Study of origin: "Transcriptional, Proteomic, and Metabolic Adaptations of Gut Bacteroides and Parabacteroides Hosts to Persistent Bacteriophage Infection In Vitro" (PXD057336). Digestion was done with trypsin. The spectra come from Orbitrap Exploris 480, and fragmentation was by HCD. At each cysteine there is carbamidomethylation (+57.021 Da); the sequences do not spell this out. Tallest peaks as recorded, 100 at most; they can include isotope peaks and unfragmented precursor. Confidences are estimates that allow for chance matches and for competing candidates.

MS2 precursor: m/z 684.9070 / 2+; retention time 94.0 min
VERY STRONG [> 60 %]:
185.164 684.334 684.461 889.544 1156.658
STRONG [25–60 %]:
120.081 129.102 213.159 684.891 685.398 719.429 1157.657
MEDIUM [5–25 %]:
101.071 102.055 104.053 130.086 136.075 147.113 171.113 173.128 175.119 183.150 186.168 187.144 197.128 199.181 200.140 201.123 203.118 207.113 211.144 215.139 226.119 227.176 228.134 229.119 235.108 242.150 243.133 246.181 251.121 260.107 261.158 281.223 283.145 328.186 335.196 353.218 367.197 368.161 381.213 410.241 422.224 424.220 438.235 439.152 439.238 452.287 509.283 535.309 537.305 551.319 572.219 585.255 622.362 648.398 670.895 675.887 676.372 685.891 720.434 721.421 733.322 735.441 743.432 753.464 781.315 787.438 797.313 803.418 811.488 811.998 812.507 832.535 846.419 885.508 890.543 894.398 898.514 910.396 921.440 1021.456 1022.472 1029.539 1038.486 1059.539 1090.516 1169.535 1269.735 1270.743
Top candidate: VIN(-17.03)GLGIAIISTSK
Estimated probability: 70%
Lower-ranked matches: something unlisted (30%)
Peak labels: y1-H2O 129.102, y1-NH3 130.086, y1 147.113, a2 185.164, a2 isotope 186.168, b2 213.159, internal GLG 228.134, internal GIA 242.150, y3 335.196, b4 367.197, internal IN(-17.03)GL 381.213, y4 422.224, y5 535.309, b6 537.305, y6 648.398, y7 719.429, y7 isotope 720.434, b8 721.421, y9 889.544, y9 isotope 890.543, y12 1156.658, y12 isotope 1157.657, y13 1269.735, y13 isotope 1270.743